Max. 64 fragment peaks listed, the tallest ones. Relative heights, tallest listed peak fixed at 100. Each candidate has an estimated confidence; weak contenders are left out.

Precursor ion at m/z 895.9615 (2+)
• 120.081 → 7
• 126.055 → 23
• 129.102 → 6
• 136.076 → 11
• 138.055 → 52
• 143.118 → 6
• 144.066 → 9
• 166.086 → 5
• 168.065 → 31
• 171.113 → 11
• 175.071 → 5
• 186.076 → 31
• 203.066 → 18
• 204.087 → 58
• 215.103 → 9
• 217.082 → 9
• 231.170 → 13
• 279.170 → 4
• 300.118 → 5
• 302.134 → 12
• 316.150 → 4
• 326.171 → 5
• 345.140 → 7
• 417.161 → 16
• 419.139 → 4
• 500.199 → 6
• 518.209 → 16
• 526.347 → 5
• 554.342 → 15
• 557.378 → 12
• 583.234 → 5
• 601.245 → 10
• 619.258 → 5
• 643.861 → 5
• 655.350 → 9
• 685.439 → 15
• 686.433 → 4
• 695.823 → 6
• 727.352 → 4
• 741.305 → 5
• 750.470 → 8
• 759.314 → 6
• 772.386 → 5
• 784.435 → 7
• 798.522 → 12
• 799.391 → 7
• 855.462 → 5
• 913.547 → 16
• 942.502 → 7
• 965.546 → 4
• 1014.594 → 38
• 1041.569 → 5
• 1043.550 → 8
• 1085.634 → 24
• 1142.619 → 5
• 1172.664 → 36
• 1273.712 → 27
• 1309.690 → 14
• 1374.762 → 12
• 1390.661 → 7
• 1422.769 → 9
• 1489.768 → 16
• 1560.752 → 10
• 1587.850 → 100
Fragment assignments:
m/z 231.17: y2 +VL
m/z 557.38: y5 +RVA
m/z 685.44: y6 +Q
m/z 798.52: y7 +I
m/z 913.55: y8 +D
m/z 1014.59: y9 +T
m/z 1085.63: y10 +A
m/z 1172.66: y11 +S
m/z 1273.71: y12 +T
m/z 1374.76: y13 +T
m/z 203.07: b2 +SD
m/z 302.13: b3 +V
m/z 417.16: b4 +D
m/z 518.21: b5 +T
m/z 619.26: b6 +T
m/z 695.82: b13(2+)
m/z 1560.75: b15 +VA
m/z 500.20: b5-H2O
m/z 601.25: b6-H2O
m/z 759.31: b8-H2O
m/z 175.07: a2
m/z 316.15: VDT internal
Sequence: SDVDTTSATDIQRVAVL (0.99)
PTMs: none | Elemental formula: C74H127N21O30 | Explained intensity: 37% | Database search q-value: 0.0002 | Residues the ladder does not order: S1-D2, V14-A15, V16-L17

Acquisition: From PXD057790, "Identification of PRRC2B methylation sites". The sample originates from Homo sapiens. Recorded for this sample: strain: HEK 293T; extract: chymotrypsin digest. The proteins were cleaved with chymotrypsin. Note that the data were acquired on Q Exactive with HCD fragmentation.